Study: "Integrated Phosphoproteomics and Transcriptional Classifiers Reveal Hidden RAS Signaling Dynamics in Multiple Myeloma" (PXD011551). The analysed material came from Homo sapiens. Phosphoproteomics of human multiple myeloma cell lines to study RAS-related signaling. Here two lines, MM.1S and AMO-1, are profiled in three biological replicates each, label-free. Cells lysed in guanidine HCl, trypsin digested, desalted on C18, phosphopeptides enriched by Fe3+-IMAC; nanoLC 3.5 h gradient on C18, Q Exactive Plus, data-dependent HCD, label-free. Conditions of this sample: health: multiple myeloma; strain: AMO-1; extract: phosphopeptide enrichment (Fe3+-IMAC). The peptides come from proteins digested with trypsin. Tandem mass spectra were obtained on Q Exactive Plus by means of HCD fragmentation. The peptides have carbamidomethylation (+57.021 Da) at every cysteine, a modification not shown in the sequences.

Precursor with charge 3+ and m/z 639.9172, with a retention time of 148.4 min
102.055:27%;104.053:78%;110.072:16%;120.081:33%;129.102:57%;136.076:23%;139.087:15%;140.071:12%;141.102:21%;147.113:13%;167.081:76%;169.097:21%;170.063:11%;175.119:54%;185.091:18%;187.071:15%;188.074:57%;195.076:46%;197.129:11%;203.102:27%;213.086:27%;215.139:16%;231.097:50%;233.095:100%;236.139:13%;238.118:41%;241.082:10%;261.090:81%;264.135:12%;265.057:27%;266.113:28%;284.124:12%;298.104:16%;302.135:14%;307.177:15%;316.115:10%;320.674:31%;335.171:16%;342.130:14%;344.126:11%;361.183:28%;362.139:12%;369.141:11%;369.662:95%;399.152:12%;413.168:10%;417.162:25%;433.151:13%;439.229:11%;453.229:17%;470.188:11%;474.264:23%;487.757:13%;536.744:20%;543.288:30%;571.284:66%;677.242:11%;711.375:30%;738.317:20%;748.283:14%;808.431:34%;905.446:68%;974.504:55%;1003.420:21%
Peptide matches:
1. METEADAPS(ph)PAPS(ph)LGER	confident
Formula: C72H118N20O35P2S | Theoretical neutral mass: 1916.7264 Da | Backbone bonds with an ion: 8 of 16 | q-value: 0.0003 | Protein: Chromodomain-helicase-DNA-binding protein 3 (CHD3, Q12873) | Precursor neutral mass: 1916.730 Da | Order not shown by the fragments: M1-E2, E4-D6, P8-A11, P12-S13, G15-E16
Peak assignments:
102.055:27% (immonium E);104.053:78% (immonium M);110.072:16% (?);120.081:33% (?);129.102:57% (?);136.076:23% (?);139.087:15% (?);140.071:12% (?);141.102:21% (?);147.113:13% (?);167.081:76% (?);169.097:21% (?);170.063:11% (?);175.119:54% (y_1+);185.091:18% (?);187.071:15% (?);188.074:57% (?);195.076:46% (?);197.129:11% (?);203.102:27% (?);213.086:27% (?);215.139:16% (?);231.097:50% (?);233.095:100% (a_2+);236.139:13% (?);238.118:41% (?);241.082:10% (?);261.090:81% (b_2+);264.135:12% (?);265.057:27% (?);266.113:28% (?);284.124:12% (internal-DAP);298.104:16% (internal-EAD-H2O);302.135:14% (internal-TEA);307.177:15% (?);316.115:10% (internal-EAD);320.674:31% (y_6-H3PO4++);335.171:16% (?);342.130:14% (?);344.126:11% (b_3-H2O+);361.183:28% (y_3+);362.139:12% (b_3+);369.141:11% (?);369.662:95% (y_6++);399.152:12% (?);413.168:10% (?);417.162:25% (internal-TEAD);433.151:13% (internal-APS(ph)P);439.229:11% (?);453.229:17% (?);470.188:11% (?);474.264:23% (y_4+);487.757:13% (?);536.744:20% (y_10-H3PO4++);543.288:30% (y_5-H3PO4+);571.284:66% (?);677.242:11% (b_6+);711.375:30% (y_7-H3PO4+);738.317:20% (y_6+);748.283:14% (b_7+);808.431:34% (y_8-H3PO4+);905.446:68% (?);974.504:55% (?);1003.420:21% (?)